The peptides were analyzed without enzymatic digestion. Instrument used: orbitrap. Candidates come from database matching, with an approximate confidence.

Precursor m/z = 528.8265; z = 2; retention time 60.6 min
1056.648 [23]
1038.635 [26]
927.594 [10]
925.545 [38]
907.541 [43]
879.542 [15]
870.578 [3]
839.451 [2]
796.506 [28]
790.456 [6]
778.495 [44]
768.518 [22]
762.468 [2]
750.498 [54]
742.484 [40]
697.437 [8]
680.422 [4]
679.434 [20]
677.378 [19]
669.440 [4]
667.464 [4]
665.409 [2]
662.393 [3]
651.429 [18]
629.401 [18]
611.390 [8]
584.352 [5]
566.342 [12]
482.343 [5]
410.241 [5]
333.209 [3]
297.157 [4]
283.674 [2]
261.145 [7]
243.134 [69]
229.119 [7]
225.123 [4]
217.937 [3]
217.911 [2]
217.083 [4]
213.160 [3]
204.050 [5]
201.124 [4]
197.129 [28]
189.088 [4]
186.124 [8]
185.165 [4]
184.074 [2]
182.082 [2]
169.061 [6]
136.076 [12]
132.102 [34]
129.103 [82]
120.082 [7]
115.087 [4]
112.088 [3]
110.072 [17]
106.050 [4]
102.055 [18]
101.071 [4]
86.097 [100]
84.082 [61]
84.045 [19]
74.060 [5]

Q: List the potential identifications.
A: EGKLRLVEI
P(correct): 0.99

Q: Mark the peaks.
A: immonium L/I at 86.097, y2-H2O at 243.134, immonium K-NH3 at 84.082, b7-H2O at 778.495, b8-H2O at 907.541, y6 at 742.484, b8 at 925.545, y1 at 132.102, b7 at 796.506, precursor at 1056.648, immonium E-H2O at 84.045, y5 at 629.401, a1 at 102.055, b5-H2O at 566.342, y8 at 927.594, y5-H2O at 611.390, internal-GK at 186.124, b6 at 697.437, y2 at 261.145, internal-VE at 229.119, b2-H2O at 169.061, b5 at 584.352, b4-H2O at 410.241, internal-LRLV at 482.343, internal-VE-CO at 201.124, internal-LV-CO at 185.165, a6 at 669.440, b3-H2O at 297.157, immonium R-NH3 at 112.088, internal-LV at 213.160, y7 at 870.578, b5-H2O 2+ at 283.674

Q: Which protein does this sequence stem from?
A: UTP--glucose-1-phosphate uridylyltransferase (UGP2, Q16851), residues 299 to 307.

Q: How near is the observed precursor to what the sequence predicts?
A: Against the calculated m/z of 528.8242, the error is +4.3 ppm.

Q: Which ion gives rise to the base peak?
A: m/z: 86.097 | Ion: immonium L/I | Description: the immonium ion of leucine or isoleucine